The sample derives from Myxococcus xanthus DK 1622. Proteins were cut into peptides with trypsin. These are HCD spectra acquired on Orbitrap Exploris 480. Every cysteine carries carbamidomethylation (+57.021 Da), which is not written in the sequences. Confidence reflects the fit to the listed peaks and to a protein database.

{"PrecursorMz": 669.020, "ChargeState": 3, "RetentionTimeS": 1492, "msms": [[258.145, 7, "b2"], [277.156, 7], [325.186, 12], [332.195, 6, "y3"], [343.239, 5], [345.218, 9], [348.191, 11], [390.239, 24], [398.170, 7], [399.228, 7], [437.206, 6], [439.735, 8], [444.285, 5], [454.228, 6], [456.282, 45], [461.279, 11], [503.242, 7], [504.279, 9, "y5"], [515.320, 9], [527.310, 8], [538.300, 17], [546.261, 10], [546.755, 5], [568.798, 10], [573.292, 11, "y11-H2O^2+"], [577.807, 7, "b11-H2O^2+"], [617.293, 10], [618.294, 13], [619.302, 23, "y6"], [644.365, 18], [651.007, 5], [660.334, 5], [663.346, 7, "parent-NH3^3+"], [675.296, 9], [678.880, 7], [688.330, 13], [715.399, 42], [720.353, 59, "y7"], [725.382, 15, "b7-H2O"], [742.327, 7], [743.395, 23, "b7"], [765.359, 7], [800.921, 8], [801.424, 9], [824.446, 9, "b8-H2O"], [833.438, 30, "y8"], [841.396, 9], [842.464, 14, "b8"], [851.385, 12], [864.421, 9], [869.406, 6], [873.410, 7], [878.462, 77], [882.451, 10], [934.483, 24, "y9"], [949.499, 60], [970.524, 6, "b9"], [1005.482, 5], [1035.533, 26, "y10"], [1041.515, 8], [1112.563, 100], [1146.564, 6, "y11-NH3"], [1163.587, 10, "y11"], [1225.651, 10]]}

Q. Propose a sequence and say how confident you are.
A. EKSVGELVQTTITDTAGQK (near certain)
Probable co-eluting peptide: LLYAYAEATVPK [z=2] - 390.24 (b3) | 444.29 (y4) | 461.28 (b4) | 515.32 (y5) | 644.37 (y6) | 715.40 (y7) | 878.46 (y8) | 949.50 (y9) | 1112.56 (y10) | 1225.65 (y11)